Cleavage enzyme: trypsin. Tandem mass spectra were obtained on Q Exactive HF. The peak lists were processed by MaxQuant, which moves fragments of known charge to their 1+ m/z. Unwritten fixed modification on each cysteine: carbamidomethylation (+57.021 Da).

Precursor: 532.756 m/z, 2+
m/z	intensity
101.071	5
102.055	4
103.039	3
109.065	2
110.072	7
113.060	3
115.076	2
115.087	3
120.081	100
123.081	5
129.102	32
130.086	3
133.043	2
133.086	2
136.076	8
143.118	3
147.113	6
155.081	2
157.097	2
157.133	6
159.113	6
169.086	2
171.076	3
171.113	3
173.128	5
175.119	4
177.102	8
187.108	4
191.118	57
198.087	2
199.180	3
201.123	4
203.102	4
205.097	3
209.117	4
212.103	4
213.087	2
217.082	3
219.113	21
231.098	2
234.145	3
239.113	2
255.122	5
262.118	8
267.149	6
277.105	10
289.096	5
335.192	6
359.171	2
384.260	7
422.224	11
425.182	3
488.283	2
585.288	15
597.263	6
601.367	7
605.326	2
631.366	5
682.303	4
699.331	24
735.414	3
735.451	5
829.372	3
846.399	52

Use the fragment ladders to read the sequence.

The precursor ion (m/z 532.756, charge 2+) has a neutral mass of 1063.497 Da.

y ions: C-terminus first, starting mass water plus a proton (19.018):
y1 147.113: +128.095 = K
y2 234.145: +87.032 = S
y3 335.192: +101.047 = T
y4 422.224: +87.032 = S
y5 585.288: +163.064 = Y
y6 699.331: +114.043 = N
y7 846.399: +147.068 = F
From the last y ion up to MH+: 218.11 = a gap that could be A + F

Partial sequence: (218.11 Da)FNYSTSK.

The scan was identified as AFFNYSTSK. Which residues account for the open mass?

218.11 Da is AF, whose residues add up to 218.106.
Peptide mass: 1063.497 Da (calculated).

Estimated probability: 99%
Annotated peaks:
120.08 → immonium F
191.12 → a2
846.40 → y7
129.10 → y1-H2O
699.33 → y6
219.11 → b2
585.29 → y5
422.22 → y4
136.08 → immonium Y
262.12 → internal FN
335.19 → y3
147.11 → y1
203.10 → y4-NH3++
682.30 → y6-NH3
234.15 → y2
829.37 → y7-NH3
130.09 → y1-NH3
425.18 → internal FNY